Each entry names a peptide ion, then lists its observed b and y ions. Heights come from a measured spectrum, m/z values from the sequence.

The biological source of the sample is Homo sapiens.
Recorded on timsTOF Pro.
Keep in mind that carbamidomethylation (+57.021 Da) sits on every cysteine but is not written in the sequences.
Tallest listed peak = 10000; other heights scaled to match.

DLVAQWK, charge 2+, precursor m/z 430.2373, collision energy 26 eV
229.118(4680) b2
328.187(3137) b3
333.192(5425) y2
461.251(6704) y3
532.288(9575) y4
631.356(10000) y5
744.440(3032) y6

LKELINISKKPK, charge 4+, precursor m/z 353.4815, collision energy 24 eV
244.166(10000) y2
371.229(8818) b3
372.261(5806) y3
464.303(968) y8(2+)
484.313(5054) b4
587.388(10000) y5
814.515(2151) y7

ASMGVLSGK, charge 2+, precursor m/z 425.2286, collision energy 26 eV
291.166(10000) y3
347.138(363) b4
404.250(4475) y4
503.319(4114) y5
559.291(2419) b6
560.340(8184) y6
691.381(5845) y7
778.413(2299) y8

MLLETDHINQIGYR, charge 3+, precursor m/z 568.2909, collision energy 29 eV
487.258(2700) b4
500.770(6641) y8(2+)
508.288(3066) y4
558.283(5400) y9(2+)
608.807(4600) y10(2+)
636.346(3940) y5
673.328(6206) y11(2+)
729.870(3870) y12(2+)
750.389(4670) y6
786.412(3213) y13(2+)
863.473(10000) y7
1115.559(3796) y9

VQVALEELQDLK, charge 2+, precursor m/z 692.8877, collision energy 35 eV
228.134(4182) b2
260.197(5229) y2
327.203(4707) b3
375.224(3071) y3
398.240(5161) b4
503.282(3333) y4
511.324(6338) b5
616.366(4182) y5
640.366(5293) b6
745.409(5293) y6
769.409(4119) b7
874.452(10000) y7
882.493(1896) b8
987.536(6733) y8
1058.573(3530) y9
1157.641(4182) y10
1285.700(4053) y11

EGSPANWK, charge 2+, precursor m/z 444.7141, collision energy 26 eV
333.192(1638) y2
447.235(2156) y3
518.272(4138) y4
615.325(10000) y5
702.357(2529) y6
759.378(1724) y7